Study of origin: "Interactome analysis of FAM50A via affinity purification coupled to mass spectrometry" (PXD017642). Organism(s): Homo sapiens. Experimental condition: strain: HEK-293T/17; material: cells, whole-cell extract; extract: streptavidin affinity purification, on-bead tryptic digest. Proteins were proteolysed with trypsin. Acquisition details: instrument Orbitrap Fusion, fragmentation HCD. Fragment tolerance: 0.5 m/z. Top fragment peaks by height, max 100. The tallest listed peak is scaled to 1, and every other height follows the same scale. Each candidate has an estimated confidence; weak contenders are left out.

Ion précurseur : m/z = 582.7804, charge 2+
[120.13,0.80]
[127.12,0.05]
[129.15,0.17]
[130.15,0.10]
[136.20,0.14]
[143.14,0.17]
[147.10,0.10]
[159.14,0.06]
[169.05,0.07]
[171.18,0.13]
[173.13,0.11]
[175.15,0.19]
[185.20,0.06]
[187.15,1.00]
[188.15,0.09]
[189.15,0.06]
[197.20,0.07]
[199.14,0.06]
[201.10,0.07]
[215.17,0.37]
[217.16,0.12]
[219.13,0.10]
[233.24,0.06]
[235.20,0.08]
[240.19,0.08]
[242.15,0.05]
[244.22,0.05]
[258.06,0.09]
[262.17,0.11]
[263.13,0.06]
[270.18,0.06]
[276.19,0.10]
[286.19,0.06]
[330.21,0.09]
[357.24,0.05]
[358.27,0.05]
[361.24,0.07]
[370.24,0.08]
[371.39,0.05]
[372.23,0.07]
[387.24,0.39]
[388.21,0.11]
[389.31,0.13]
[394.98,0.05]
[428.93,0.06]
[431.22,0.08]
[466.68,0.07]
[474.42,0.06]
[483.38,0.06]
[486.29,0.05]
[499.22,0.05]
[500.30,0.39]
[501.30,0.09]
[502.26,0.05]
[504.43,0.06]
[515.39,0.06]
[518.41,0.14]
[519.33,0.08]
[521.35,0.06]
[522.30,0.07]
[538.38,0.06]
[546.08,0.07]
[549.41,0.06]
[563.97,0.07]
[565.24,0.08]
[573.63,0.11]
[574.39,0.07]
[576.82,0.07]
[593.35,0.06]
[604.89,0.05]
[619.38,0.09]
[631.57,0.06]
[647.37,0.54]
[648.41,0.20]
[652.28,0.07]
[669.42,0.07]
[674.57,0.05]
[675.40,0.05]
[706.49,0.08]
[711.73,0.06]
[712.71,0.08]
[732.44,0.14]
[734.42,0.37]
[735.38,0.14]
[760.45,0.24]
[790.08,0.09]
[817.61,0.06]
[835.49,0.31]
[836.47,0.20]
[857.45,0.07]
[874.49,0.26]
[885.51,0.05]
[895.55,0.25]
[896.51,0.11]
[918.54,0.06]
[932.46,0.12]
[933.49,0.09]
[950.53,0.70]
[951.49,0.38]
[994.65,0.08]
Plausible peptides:
  DVDTSFLPDR, probability 0.99
Modified residues: none; Formula: C50H77N13O19; Calculated monoisotopic mass: 1163.5459 Da; Precursor error: +0.3 ppm; Explained intensity: 53%; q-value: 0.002; Neutral mass: 1163.546 Da
Ion assignments: F immonium (120.13) | y1 (175.15) | a2 (187.15) | b2-H2O (197.20) | b2 (215.17) | b3 (330.21) | y3-NH3 (370.24) | y3 (387.24) | y3 M+1 (388.21) | b4 (431.22) | y4-NH3 (483.38) | y4 (500.30) | y4 M+1 (501.30) | y5 (647.37) | y5 M+1 (648.41) | y6 (734.42) | y6 M+1 (735.38) | b7-H2O (760.45) | y7 (835.49) | y7 M+1 (836.47) | b8-H2O (857.45) | y8-H2O (932.46) | y8 (950.53) | y8 M+1 (951.49)